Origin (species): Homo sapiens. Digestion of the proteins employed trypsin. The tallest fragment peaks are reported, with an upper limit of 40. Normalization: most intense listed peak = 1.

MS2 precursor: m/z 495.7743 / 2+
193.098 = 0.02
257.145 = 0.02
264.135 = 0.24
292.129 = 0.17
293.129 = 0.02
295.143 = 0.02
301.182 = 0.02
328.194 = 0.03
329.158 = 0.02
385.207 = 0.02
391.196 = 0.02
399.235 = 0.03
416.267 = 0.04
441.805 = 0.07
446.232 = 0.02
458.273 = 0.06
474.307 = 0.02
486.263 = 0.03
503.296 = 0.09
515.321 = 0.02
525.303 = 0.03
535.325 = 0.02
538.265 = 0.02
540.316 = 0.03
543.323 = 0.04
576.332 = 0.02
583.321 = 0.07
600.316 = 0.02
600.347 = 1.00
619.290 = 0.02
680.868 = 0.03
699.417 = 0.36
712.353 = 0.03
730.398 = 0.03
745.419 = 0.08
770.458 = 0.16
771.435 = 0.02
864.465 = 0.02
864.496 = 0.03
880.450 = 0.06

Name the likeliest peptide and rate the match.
{"[Carbamidomethyl]-YAVPSAGLR": "85%"}

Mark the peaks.
193.098 -> a1; 264.135 -> a2; 292.129 -> b2; 328.194 -> y3-17; 391.196 -> b3; 399.235 -> y4-17; 416.267 -> y4; 486.263 -> y5-17; 503.296 -> y5; 583.321 -> y6-17; 600.347 -> y6; 699.417 -> y7; 770.458 -> y8

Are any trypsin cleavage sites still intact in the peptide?
Count: 0.

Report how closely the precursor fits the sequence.
The error is +4.7 ppm relative to the theoretical m/z of 495.7720.